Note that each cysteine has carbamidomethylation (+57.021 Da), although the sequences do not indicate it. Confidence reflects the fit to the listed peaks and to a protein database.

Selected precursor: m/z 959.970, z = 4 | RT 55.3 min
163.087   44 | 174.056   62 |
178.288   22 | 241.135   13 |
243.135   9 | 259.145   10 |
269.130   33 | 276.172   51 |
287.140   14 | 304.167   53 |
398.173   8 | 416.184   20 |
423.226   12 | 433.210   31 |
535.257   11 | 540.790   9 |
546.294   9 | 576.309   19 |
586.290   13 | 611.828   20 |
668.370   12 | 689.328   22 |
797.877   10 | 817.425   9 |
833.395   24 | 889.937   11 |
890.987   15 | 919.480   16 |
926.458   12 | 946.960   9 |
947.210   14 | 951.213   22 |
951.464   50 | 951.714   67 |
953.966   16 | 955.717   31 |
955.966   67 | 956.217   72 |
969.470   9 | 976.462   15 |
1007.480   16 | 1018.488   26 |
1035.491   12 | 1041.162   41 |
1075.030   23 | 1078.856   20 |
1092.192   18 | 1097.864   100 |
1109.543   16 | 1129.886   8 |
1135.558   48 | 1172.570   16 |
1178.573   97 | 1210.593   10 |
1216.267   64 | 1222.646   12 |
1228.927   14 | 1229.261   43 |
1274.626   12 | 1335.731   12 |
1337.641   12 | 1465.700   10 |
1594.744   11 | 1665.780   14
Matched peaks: y3 +FEK 423.23, y5 +HE 689.33, y6 +K 817.43, y10 1337.64, y11 +Q 1465.70, y12 +E 1594.74, y12²⁺ 797.88, y13 +A 1665.78, y13²⁺ 833.40, y14²⁺ +L 889.94, y15²⁺ +Q 953.97, y16²⁺ +E 1018.49, y17²⁺ +L 1075.03, y24³⁺ 1007.48, y25³⁺ +T 1041.16, y26³⁺ +L 1078.86, y27³⁺ +G 1097.86, y28³⁺ +L 1135.56, y29³⁺ +E 1178.57, y30³⁺ +L 1216.27, b2 +W(kyn)L 304.17, b3 +E 433.21, b4 +L 546.29, a1 163.09, a2 276.17, precursor-NH3⁴⁺ 955.72, internal-LE 243.14, precursor-NH3⁴⁺ isotope 955.97, precursor-NH3⁴⁺ 2nd isotope 956.22
Sequence: W(kyn)LELGLTDEEKQNQLEQLAEQYDELKHEFEK
Estimated confidence: 0.90
Calculated mass: 3835.8428 Da
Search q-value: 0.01
Organism: Escherichia coli
Measured neutral mass: 3835.851 Da

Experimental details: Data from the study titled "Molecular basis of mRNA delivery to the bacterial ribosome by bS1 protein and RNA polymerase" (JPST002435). The sample derives from Escherichia coli. The sample: fraction: peptide SEC fraction 6. Digestion of the proteins employed trypsin. Which instrument and fragmentation? Orbitrap Fusion Lumos and HCD.